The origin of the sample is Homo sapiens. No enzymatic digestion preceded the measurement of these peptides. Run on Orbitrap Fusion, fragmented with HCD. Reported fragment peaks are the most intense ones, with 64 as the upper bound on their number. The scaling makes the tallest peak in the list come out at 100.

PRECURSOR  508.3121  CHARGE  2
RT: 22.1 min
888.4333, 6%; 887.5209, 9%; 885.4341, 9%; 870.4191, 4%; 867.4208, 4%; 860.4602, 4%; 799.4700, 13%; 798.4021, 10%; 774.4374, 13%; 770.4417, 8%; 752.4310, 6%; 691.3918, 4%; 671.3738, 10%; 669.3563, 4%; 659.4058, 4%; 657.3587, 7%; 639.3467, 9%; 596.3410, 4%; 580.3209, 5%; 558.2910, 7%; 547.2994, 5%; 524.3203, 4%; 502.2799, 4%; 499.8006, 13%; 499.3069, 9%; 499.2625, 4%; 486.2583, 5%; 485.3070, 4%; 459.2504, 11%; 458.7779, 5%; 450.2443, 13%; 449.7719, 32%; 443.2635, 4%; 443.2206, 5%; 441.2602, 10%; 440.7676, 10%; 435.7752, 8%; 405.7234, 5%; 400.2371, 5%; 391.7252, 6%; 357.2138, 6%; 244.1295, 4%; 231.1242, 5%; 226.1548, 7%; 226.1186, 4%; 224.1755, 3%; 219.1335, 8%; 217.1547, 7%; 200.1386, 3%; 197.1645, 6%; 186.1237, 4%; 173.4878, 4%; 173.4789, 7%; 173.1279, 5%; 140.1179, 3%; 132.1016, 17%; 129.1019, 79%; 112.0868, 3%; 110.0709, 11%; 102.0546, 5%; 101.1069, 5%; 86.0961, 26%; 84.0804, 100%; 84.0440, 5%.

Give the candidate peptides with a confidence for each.
KLDKEGKVV (98%)

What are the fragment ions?
217.1547 [y(2)]; 659.4058 [y(6)]; 774.4374 [y(7)]; 887.5209 [y(8)]; 357.2138 [b(3)]; 485.3070 [b(4)]; 671.3738 [b(6)]; 799.4700 [b(7)]; 400.2371 [b(7) 2+]; 449.7719 [b(8) 2+]; 224.1755 [b(2)-H2O]; 596.3410 [b(5)-H2O]; 391.7252 [b(7)-NH3 2+]; 440.7676 [b(8)-H2O 2+]; 441.2602 [b(8)-NH3 2+]; 101.1069 [a(1)]; 499.3069 [p-H2O 2+]; 499.8006 [p-NH3 2+]; 443.2635 [int. KEGK]; 486.2583 [int. LDKE]; 84.0440 [immonium E-H2O]; 84.0804 [immonium K-NH3]; 86.0961 [immonium L/I]; 102.0546 [immonium E]

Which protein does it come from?
Ankyrin repeat domain-containing protein 11 (ANKRD11, Q6UB99), residues 621 to 629.

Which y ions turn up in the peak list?
y2, y6, y7 and y8.